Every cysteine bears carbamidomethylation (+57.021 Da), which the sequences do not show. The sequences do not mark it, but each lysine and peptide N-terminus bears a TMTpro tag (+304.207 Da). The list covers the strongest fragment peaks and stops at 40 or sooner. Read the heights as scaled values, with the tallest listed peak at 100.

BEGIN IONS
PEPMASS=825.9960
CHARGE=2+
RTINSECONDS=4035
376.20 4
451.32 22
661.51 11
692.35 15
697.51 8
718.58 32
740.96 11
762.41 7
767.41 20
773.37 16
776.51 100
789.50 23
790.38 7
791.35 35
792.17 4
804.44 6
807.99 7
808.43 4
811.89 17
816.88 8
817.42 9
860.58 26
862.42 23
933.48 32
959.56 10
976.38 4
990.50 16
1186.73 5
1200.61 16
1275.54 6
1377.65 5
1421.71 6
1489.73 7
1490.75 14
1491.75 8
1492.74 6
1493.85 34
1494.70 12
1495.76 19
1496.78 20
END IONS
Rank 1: CNLVAAGPIK
Reliability: 99%
PTMs: only the fixed ones
Elemental formula: C61[13C]14H129N15[15N]4O19S
Calculated mass: 1649.9784 Da
Mass error: -0.6 ppm
Protein: Enoyl-[acyl-carrier-protein] reductase [NADH] (KY5_6749, A0A291QJR2)
Location: 186-195
Organism: Streptomyces formicae
Neutral mass: 1649.977 Da
Order not shown by the fragments: N2-L3, P8-I9
Peak annotations:
451.32,y1
661.51,y3
692.35,b3
718.58,y4
773.37,b4-H2O
789.50,y5
790.38,y5 isotope
791.35,b4
792.17,b4 isotope
816.88,precursor-H2O²⁺
860.58,y6
862.42,b5
933.48,b6
959.56,y7
990.50,b7
1186.73,y9
1200.61,b9

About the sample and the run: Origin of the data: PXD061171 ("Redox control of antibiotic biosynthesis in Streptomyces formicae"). Sample: Streptomyces formicae. Conditions of this sample: material: whole-cell biomass; medium: SFM agar; time: 5 days growth. The peptides come from proteins digested with trypsin. Note that the data were acquired on Orbitrap Eclipse with CID fragmentation. MS2 resolution: low (0.5 m/z tolerance).